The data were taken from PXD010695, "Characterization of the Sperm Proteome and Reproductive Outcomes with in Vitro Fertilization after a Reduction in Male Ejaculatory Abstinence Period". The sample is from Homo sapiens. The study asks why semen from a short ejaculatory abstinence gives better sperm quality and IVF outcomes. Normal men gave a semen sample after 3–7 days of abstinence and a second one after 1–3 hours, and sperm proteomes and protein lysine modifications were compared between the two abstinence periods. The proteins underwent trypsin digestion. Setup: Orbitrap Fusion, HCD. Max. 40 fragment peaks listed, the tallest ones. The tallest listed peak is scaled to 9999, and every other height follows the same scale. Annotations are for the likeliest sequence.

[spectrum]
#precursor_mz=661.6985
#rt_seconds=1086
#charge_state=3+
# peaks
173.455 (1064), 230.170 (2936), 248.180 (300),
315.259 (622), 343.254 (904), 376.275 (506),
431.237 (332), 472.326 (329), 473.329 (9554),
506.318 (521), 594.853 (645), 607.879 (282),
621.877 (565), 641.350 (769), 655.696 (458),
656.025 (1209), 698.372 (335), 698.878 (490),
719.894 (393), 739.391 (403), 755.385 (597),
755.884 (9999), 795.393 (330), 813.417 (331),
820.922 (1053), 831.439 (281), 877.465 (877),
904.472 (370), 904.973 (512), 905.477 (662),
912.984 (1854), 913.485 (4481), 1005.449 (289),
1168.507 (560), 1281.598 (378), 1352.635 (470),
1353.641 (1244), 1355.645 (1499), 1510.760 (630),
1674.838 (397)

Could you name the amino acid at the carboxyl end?
Lysine, written K.

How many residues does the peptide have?
Peptide length = 10 residues.

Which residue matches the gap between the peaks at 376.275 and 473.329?
They sit 97.054 apart, and that matches proline (P) (residue mass 97.053).

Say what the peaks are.
376.28 = y1, 473.33 = y2, 831.44 = y5, 594.85 = y6(2+), 739.39 = y8(2+), 820.92 = y9(2+), 343.25 = b1, 506.32 = b2, 795.39 = b4, 641.35 = b6(2+), 698.37 = b7(2+), 1510.76 = b8, 755.88 = b8(2+), 315.26 = a1, 655.70 = prec-18(3+), 656.03 = prec-17(3+), 230.17 = cleaved tag, 698.88 = b7(2+) iso1

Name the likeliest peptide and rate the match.
1. (+229.16)-LYC(+57.02)EK(+229.16)ENDPK(+229.16) (confidence 99%)

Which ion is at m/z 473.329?
At m/z 473.329: y2, corresponding to the last 2 residues (PK), charge 1+.

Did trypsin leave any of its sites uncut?
Number missed: 1, directly after K5.

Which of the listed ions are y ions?
y1, y2, y5, y6, y8 and y9.

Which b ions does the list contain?
b1, b2, b4, b6, b7 and b8.